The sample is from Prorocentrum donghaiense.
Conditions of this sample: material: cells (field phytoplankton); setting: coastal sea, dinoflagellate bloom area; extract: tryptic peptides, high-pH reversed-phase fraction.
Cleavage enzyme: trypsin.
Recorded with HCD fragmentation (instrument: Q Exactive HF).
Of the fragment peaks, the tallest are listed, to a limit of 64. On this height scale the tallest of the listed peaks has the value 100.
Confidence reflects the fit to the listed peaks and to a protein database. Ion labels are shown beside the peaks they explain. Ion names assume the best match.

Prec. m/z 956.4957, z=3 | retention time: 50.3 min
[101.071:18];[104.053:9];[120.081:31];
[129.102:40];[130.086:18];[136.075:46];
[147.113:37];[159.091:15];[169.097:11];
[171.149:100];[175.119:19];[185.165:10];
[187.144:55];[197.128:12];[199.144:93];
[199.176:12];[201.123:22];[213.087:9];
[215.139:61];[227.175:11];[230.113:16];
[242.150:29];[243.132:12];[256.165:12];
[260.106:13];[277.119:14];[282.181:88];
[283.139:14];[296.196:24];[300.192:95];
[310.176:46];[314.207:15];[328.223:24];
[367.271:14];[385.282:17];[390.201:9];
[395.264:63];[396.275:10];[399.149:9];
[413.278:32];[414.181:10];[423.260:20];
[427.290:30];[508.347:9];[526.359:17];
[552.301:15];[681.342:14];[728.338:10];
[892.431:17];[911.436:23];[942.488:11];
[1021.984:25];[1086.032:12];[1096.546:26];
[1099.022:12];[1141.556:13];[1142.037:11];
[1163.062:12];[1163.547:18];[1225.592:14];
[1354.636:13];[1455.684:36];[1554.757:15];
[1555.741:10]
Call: no reliable match
Measured neutral mass: 2866.465 Da